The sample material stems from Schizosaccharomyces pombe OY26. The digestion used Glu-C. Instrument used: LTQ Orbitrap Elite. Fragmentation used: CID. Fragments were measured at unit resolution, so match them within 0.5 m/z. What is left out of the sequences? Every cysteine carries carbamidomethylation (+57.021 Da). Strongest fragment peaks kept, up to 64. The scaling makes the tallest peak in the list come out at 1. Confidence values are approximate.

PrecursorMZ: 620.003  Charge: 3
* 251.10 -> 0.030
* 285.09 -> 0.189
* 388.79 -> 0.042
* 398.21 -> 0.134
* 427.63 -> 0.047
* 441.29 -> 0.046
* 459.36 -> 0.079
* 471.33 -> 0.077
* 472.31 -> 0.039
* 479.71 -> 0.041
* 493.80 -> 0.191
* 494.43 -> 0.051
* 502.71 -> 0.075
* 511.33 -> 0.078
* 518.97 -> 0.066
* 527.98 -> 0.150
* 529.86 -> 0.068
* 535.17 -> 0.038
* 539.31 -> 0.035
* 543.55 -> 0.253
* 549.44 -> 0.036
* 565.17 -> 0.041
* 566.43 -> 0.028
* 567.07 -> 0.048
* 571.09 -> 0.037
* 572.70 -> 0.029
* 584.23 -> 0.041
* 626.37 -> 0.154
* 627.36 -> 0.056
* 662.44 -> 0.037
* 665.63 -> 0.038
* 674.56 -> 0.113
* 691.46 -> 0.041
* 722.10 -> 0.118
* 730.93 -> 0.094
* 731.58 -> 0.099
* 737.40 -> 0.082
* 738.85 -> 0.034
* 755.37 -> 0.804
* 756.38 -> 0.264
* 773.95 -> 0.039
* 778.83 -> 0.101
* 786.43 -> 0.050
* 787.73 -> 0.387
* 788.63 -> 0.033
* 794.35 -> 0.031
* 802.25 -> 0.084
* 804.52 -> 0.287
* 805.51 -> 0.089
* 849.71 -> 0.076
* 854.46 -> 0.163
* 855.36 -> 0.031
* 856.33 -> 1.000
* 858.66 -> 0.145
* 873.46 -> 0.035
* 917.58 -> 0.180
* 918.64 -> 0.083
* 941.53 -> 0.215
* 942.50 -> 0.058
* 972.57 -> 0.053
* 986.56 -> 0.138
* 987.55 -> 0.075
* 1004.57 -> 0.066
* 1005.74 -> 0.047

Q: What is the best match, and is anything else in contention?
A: AALGKYSILSVEDLIHE (prob. 99%)

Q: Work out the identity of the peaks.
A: y2+ 285.09, y3+ 398.21, b5+ 441.29, b9++ 459.36, y8++ 471.33, b10-H2O++ 493.80, y4+ 511.33, y9++ 527.98, b11-H2O++ 543.55, y5+ 626.37, y5+ 13C 627.36, b13++ 674.56, b7+ 691.46, b14-H2O++ 722.10, b14++ 730.93, y6-H2O+ 737.40, y6+ 755.37, y6+ 13C 756.38, b15++ 787.73, y14++ 802.25, b8+ 804.52, b8+ 13C 805.51, y7+ 854.46, y7+ 13C 855.36, b16++ 856.33, y15++ 858.66, b9+ 917.58, b9+ 13C 918.64, y8+ 941.53, y8+ 13C 942.50, b10-H2O+ 986.56, b10+ 1004.57, b10+ 13C 1005.74

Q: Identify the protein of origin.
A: Large ribosomal subunit protein uL30B (rpl702, P25457), residues 178 to 194.

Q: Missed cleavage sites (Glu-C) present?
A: 1 skipped, after E12.

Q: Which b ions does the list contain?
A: b5, b7, b8, b9, b10, b13, b14, b15 and b16.